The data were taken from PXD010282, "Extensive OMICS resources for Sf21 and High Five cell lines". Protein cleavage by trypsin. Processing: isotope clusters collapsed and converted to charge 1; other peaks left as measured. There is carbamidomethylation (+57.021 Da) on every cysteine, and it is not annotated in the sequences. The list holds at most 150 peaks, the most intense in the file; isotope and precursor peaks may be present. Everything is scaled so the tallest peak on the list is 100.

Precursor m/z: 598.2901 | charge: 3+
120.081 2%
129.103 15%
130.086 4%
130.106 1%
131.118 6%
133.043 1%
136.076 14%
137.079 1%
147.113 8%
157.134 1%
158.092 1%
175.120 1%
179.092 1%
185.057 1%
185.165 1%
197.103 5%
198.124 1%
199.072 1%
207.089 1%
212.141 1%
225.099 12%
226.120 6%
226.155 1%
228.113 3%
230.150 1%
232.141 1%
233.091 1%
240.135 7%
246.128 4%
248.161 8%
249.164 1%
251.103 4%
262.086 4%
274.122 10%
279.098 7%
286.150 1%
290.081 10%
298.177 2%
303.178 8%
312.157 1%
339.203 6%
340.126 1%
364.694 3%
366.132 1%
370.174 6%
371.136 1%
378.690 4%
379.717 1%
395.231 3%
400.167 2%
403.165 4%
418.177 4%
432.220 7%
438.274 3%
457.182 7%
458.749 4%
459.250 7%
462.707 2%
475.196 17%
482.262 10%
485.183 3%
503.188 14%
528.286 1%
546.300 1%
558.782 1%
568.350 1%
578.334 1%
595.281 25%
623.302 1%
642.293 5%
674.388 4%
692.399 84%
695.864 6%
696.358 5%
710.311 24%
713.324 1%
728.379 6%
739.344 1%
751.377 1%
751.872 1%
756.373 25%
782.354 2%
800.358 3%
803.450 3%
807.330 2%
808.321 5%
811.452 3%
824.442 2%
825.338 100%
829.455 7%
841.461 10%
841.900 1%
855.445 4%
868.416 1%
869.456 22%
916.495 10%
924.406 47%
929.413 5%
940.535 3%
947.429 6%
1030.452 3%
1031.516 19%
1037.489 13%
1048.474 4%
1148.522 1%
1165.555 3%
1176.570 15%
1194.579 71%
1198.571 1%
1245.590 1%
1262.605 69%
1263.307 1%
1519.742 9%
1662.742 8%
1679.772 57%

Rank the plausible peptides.
ICEKPQIVN(+0.98)DYEAGR (0.99)

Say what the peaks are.
825.338 [y7], 1262.605 [y11], 1679.772 [y14], 924.406 [y8], 595.281 [y5], 756.373 [b6], 710.311 [y6], 869.456 [b7], 136.076 [immonium Y], 1037.489 [y9], 290.081 [internal CE], 841.461 [a7], 274.122 [b2], 1519.742 [y13], 303.178 [y3], 1662.742 [y14-NH3], 279.098 [internal DY], 432.220 [y4], 728.379 [a6], 339.203 [internal PQI], 226.120 [internal PQ], 370.174 [b6-NH3^2], 246.128 [a2], 251.103 [internal DY-CO], 403.165 [b3], 418.177 [internal CEK], 262.086 [internal CE-CO], 378.690 [b6^2], 438.274 [internal PQIV], 1165.555 [y10], 807.330 [y7-H2O], 462.707 [y8^2], 400.167 [internal CEK-H2O], 1148.522 [y10-NH3], 232.141 [y2], 739.344 [b6-NH3], 175.120 [y1], 286.150 [y3-NH3], 158.092 [y1-NH3], 1198.571 [b10], 198.124 [internal PQ-CO], 137.079 [immonium Y isotope], 226.155 [internal KP], 133.043 [immonium C(cam)]

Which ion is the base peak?
m/z 825.338 corresponds to y7, i.e. the last 7 residues (NDYEAGR), charge 1+.

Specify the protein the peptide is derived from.
Endothelial differentiation-related factor 1 homolog (LOC118262445, A0A2H1VK90, Spodoptera frugiperda), residues 97 to 111 (not unique: other genes encoding it, 1).